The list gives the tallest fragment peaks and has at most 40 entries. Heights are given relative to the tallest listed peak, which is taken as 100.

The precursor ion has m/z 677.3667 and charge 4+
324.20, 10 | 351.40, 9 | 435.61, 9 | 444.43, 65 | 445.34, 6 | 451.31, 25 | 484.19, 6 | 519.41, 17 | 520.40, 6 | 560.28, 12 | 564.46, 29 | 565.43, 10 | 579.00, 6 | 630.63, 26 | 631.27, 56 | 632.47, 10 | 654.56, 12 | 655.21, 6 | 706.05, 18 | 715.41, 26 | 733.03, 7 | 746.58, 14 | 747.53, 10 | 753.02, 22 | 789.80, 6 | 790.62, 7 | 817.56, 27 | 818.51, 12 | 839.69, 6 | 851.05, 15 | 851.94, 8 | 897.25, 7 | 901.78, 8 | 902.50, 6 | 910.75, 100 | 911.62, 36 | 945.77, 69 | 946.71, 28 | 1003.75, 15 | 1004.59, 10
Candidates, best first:
#1 (+304.21)-VDINAPDVEVH(+57.02)GPDWHLK(+304.21) - 40%
#2 (+304.21)-VDINAPDVEVHGPD(+57.02)WHLK(+304.21) - 25%
#3 (+304.21)-VDINAPDVE(+57.02)VHGPDWHLK(+304.21) - 5%
The doubt is over which residue is modified.
Precursor neutral mass: 2705.438 Da
Peak identities (best match): 351.40 y3^2+ | 444.43 y4^2+ | 451.31 y1 | 484.19 y9^3+ | 519.41 b2 | 520.40 b2 iso1 | 560.28 y11^3+ | 564.46 y2 | 565.43 y2 iso1 | 579.00 y7^2+ | 654.56 y14^3+ | 715.41 b16^3+ | 746.58 b4 | 753.02 b17^3+ | 817.56 b5 | 818.51 b5 iso1 | 839.69 y11^2+ | 897.25 y12^2+ | 910.75 b14^2+ | 945.77 y13^2+ | 1003.75 b15^2+

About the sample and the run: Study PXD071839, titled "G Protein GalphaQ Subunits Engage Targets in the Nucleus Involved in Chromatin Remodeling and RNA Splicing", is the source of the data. The sample analysed here came from Homo sapiens. Recorded for this sample: strain: HEK293A; material: cells; extract: streptavidin pulldown of biotinylated proteins; multiplexed conditions: Galphaq(Q209L)-TurboID, Galphaq(wild type)-TurboID, TurboID-CaaX control. The protease here was trypsin. Instrument: Orbitrap Fusion, CID. Fragment tolerance: 0.5 m/z.